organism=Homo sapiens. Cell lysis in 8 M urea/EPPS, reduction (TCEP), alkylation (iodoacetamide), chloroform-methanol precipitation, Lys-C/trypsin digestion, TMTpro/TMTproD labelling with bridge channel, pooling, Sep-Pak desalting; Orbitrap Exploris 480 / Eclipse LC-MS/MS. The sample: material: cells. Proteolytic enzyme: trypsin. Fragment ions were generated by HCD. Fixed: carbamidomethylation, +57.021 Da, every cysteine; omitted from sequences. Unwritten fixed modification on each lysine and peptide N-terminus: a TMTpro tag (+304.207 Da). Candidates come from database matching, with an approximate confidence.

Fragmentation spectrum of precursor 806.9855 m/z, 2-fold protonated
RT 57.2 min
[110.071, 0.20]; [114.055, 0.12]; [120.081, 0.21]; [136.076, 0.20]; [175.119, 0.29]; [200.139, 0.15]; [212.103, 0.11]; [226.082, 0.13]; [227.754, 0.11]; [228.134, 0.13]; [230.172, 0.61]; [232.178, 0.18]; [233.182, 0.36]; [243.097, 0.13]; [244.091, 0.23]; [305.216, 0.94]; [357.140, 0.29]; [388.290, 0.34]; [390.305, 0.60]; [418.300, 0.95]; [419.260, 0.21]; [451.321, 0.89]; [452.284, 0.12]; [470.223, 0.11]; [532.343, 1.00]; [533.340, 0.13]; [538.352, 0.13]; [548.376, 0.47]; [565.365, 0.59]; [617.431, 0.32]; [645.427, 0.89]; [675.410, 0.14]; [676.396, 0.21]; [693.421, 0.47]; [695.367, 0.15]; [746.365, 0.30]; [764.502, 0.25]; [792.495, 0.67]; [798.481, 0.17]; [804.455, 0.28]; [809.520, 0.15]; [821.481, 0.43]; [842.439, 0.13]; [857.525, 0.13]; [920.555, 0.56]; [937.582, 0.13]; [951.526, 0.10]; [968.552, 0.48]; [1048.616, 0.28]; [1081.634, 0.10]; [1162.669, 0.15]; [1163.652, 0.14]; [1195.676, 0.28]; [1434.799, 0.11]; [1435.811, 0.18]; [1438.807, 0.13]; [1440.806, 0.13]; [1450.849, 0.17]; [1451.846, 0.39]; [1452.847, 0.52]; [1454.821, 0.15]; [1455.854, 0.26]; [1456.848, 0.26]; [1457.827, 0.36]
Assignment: INLFQQNK (secure)
Calculated mass: 1611.9594 Da
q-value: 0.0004
Interpreted peaks:
| m/z | ion |
|---|---|
| 451.321 | y(1) |
| 565.365 | y(2) |
| 693.421 | y(3) |
| 821.481 | y(4) |
| 968.552 | y(5) |
| 1081.634 | y(6) |
| 1195.676 | y(7) |
| 418.300 | b(1) |
| 532.343 | b(2) |
| 645.427 | b(3) |
| 792.495 | b(4) |
| 920.555 | b(5) |
| 1048.616 | b(6) |
| 675.410 | y(3)-H2O |
| 676.396 | y(3)-NH3 |
| 804.455 | y(4)-NH3 |
| 951.526 | y(5)-NH3 |
| 390.305 | a(1) |
| 617.431 | a(3) |
| 764.502 | a(4) |
| 798.481 | parent-NH3²⁺ |
| 200.139 | internal-NL-CO |
| 228.134 | internal-NL |
| 120.081 | imm F |
| 305.216 | whole tag |